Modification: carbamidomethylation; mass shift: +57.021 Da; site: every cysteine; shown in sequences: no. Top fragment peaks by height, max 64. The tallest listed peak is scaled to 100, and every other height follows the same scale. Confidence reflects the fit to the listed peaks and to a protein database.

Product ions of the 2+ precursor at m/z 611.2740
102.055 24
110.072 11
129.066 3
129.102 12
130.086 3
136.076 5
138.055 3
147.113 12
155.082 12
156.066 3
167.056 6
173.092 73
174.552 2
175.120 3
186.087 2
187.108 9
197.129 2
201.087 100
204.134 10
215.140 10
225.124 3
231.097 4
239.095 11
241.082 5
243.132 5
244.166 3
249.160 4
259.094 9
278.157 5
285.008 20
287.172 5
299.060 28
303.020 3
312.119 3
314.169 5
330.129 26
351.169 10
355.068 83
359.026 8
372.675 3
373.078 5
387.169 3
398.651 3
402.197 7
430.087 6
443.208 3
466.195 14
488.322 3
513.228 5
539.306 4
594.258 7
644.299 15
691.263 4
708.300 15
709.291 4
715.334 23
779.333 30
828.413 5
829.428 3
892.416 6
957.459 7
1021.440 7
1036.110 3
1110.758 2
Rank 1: AEELANQDM(ox)GK [confident, 99%]
Modifications: oxidation on M9
Elemental formula: C48H80N14O21S
Monoisotopic mass: 1220.5343 Da
Backbone bonds with an ion: 9 of 10
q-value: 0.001
Measured neutral mass: 1220.533 Da
Residues the ladder does not order: A1-E2
Peak annotations: 201.087: b2, 173.092: a2, 779.333: y7, 330.129: b3, 102.055: imm(E), 715.334: y7-CH4SO, 644.299: y6-CH4SO, 708.300: y6, 466.195: y4, 129.102: y1-H2O, 147.113: y1, 204.134: y2, 351.169: y3, 215.140: int EL-CO, 259.094: int EE, 187.108: y2-NH3, 957.459: y9-CH4SO, 402.197: y4-CH4SO, 594.258: y5, 892.416: y8, 287.172: y3-CH4SO, 243.132: int EL, 241.082: int EE-H2O, 314.169: int ELA, 231.097: int EE-CO, 691.263: y6-NH3, 312.119: b3-H2O, 225.124: int EL-H2O, 443.208: b4, 130.086: y1-NH3, 186.087: int AN

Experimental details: Proteolytic enzyme: trypsin. These spectra were measured on Q Exactive. Note that fragments of known charge are reported as if singly charged.